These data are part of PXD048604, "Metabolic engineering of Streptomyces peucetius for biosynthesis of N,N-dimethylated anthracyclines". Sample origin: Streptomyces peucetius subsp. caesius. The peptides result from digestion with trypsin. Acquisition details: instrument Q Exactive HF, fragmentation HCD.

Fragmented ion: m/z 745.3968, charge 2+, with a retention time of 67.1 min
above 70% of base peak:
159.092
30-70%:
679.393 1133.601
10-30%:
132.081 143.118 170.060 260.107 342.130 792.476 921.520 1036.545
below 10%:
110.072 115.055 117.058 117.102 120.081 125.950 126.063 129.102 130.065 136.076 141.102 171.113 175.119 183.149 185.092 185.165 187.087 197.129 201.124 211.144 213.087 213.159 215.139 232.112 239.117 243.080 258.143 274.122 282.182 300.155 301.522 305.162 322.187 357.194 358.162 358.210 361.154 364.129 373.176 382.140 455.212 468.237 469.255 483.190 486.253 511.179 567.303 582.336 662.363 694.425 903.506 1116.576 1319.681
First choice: AVWPDELPLFFR - 99%
Modifications: none; Molecular formula: C74H104N16O17; Matched intensity: 73%; Bonds covered: 10 of 11; From protein: NADH:flavin oxidoreductase/NADH oxidase (OGH68_04330, A0ABY6I439); Order not shown by the fragments: A1-V2
Marked peaks:
| m/z | ion |
|---|---|
| 159.092 | Imm-W |
| 1133.601 | y9 |
| 679.393 | y5 |
| 921.520 | y7 |
| 342.130 | int(PDE) |
| 1036.545 | y8 |
| 792.476 | y6 |
| 143.118 | a2 |
| 213.087 | int(PD) |
| 175.119 | y1 |
| 171.113 | b2 |
| 455.212 | int(PDEL) |
| 211.144 | int(LP) |
| 183.149 | int(LP-CO) |
| 185.092 | int(PD-CO) |
| 662.363 | y5-NH3 |
| 120.081 | Imm-F |
| 567.303 | y9 2+ |
| 469.255 | y3 |
| 357.194 | b3 |
| 322.187 | y2 |
| 358.162 | int(DEL) |
| 903.506 | y7-H2O |
| 582.336 | y4 |
| 358.210 | int(PLF) |
| 305.162 | y2-NH3 |
| 1319.681 | y10 |
| 1116.576 | y9-NH3 |